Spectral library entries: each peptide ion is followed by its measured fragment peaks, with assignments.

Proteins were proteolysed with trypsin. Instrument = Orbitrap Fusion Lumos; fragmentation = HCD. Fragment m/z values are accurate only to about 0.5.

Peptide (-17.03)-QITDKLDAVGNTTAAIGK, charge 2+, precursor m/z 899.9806
186.13:10% y2-H2O
204.18:67% y2
226.16:16%
244.19:23%
317.26:42% y3
327.23:20%
345.22:18%
388.37:38% y4
441.33:12% b4
458.31:10%
459.38:24% y5
499.26:12%
527.47:10%
551.41:13% b5-H2O
560.43:17% y6
569.41:17% b5
611.56:20%
612.44:11%
620.64:24% b12++
640.20:13%
642.44:10%
644.44:14% y7-NH3
652.87:36%
653.47:30%
654.50:16%
661.77:37%
662.49:16%
664.47:40% b6-H2O
665.41:11%
680.20:36% y14++
682.46:63% b6
683.51:19% b6 isotope
688.66:12%
697.40:23%
698.03:15%
737.59:11% y15++
743.43:11%
775.61:11% y8
788.19:11% y16++
797.52:55% b7
798.54:18% b7 isotope
832.55:100% y9
833.55:28% y9 isotope
868.57:28% b8
869.52:12% b8 isotope
882.38:11%
891.28:34% parent-H2O++
914.55:11% y10-NH3
931.60:40% y10
932.58:15% y10 isotope
939.58:13% a9
967.58:46% b9
968.57:19% b9 isotope
1002.62:50% y11
1003.61:17% y11 isotope
1117.69:92% y12
1118.66:36% y12 isotope
1138.63:15% b11
1230.76:58% y13
1231.71:31% y13 isotope
1464.83:11% b15-H2O
1465.82:12% b15-NH3
1482.82:22% b15
1483.79:12% b15 isotope
Match probability: 0.99

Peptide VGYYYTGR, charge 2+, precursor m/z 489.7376
157.14:17% b2
175.14:9% y1
183.19:7%
185.12:8%
199.16:17%
201.13:18%
229.13:20%
232.16:8% y2
243.20:7%
244.17:11%
249.12:9%
258.12:13%
259.18:7%
276.27:11%
277.14:30%
278.09:7%
286.11:16%
299.23:19%
303.22:8%
316.23:8% y3-NH3
320.18:12% b3
327.21:7%
329.26:8%
333.24:24% y3
339.28:15%
357.36:12%
358.28:10%
376.18:9%
389.21:10%
401.10:17%
402.05:7%
418.97:10%
420.04:6%
464.24:18%
471.28:11%
472.29:21%
480.54:13%
496.33:73% y4
497.35:20% y4 isotope
506.00:10%
561.45:8%
575.29:7%
589.41:18%
593.31:58%
594.31:18%
595.28:7%
659.35:93% y5
660.35:37% y5 isotope
674.50:10%
702.50:19%
703.47:10%
749.39:62%
750.37:22%
751.42:11%
803.57:6%
822.45:36% y6
823.41:18% y6 isotope
831.52:18%
832.53:10%
864.41:50%
865.44:22%
866.45:9%
879.45:100% y7
880.46:59% y7 isotope
Match probability: 0.99

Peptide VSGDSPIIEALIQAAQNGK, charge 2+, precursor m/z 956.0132
211.12:11%
318.19:12% y3
329.07:11%
346.93:20%
348.14:19%
355.17:12%
428.21:24% b5-H2O
429.23:23%
446.23:48% y4 or b5
495.30:12%
497.21:15%
517.43:21% y5
524.47:12%
525.42:14%
535.55:12%
557.19:24%
588.37:49% y6
593.46:19%
609.30:15%
610.25:15%
611.47:13%
615.16:12%
624.37:12%
628.47:19% y12++ or a7
637.43:19%
638.40:21% b7-H2O
652.29:18%
656.34:16% b7
679.41:15%
696.26:13%
697.22:18%
699.31:25%
716.41:47% y7
717.41:28% y7 isotope
724.44:18%
726.17:15%
733.32:12%
750.86:19%
751.67:14%
753.37:15%
769.13:28%
777.14:12% y15++
792.82:13%
829.50:53% y8
830.43:13% y8 isotope
845.93:13%
891.73:14%
898.42:11% b9
906.66:15% y18++
915.91:13%
937.50:18%
938.54:17%
942.56:33% y9
943.48:19% y9 isotope
1013.64:48% y10
1014.67:23% y10 isotope
1142.66:100% y11
1143.70:44% y11 isotope
1238.75:12% y12-NH3
1255.72:69% y12
1256.83:30% y12 isotope
1368.92:19% y13
1465.92:61% y14
1466.95:28% y14 isotope
Match probability: 0.99

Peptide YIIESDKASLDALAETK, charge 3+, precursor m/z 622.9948
171.08:16%
185.13:15%
191.15:12%
201.12:15%
243.10:15%
244.08:20%
248.21:19% y2
249.13:100% a2
250.04:16%
251.11:12%
260.14:12%
276.13:12%
277.21:39% b2
313.23:12%
377.26:17% y3
378.23:22%
448.37:37% y4
474.39:20% y9++
478.64:18%
483.12:19%
490.62:15%
505.75:17%
510.20:17%
520.60:13%
521.59:16%
524.85:23%
529.87:67%
558.35:69%
559.31:19%
561.36:15% y5
573.44:13%
580.39:18%
588.38:16% b5-H2O
596.18:12%
605.28:12%
606.30:19% b5
614.05:21%
618.29:16% b11++
632.39:18% y6
675.00:48% y13++
676.07:14%
730.46:22%
739.39:37% y14++
740.02:26%
747.36:24% y7
773.39:12%
774.60:14%
787.13:22%
796.21:92% y15++
796.98:50%
830.53:12%
848.46:26%
852.68:17% y16++
860.52:13% y8
899.56:20%
900.60:24%
930.51:14% y9-NH3
934.51:15%
947.56:28% y9
948.68:18% y9 isotope
1018.57:36% y10
1019.60:19% y10 isotope
1030.53:13%
1031.68:12%
Match probability: 0.99